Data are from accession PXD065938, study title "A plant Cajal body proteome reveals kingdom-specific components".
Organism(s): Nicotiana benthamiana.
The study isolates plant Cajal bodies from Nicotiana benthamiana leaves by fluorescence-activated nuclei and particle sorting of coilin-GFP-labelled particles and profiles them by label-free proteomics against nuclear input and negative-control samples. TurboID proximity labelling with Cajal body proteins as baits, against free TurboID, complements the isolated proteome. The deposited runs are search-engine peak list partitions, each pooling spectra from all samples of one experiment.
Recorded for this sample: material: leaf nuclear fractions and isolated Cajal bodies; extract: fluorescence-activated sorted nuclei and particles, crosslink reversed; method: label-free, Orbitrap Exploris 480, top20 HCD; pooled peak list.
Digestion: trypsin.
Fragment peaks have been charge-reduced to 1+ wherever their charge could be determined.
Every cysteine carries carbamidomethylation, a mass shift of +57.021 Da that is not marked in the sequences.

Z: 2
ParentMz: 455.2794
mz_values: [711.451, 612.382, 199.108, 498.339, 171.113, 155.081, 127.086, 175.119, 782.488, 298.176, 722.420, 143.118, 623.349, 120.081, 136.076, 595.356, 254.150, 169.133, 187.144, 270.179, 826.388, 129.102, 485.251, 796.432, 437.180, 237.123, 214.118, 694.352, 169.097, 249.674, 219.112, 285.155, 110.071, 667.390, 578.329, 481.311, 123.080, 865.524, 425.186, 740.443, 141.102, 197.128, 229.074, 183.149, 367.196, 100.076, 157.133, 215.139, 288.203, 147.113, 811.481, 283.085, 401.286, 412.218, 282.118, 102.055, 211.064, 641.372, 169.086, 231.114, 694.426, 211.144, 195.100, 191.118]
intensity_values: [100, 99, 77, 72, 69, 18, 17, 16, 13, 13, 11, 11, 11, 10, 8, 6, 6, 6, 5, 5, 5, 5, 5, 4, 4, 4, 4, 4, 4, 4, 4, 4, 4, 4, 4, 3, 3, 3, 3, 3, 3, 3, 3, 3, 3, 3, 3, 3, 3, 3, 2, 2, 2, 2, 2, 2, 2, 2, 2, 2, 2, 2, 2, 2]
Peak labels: 100.076 (a1) | 171.113 (a2) | 175.119 (y1) | 183.149 (internal PL-CO) | 199.108 (b2) | 211.144 (internal PL) | 214.118 (internal VN) | 249.674 (y4++) | 270.179 (a3) | 285.155 (internal AVN) | 288.203 (y2) | 298.176 (b3) | 401.286 (y3) | 412.218 (b4) | 481.311 (y4-NH3) | 498.339 (y4) | 595.356 (y5-NH3) | 612.382 (y5) | 694.426 (y6-NH3) | 711.451 (y6) | 782.488 (y7)
Best match: [Delta:H(2)C(2)]-TAVNPLLR
Confidence: medium, 80%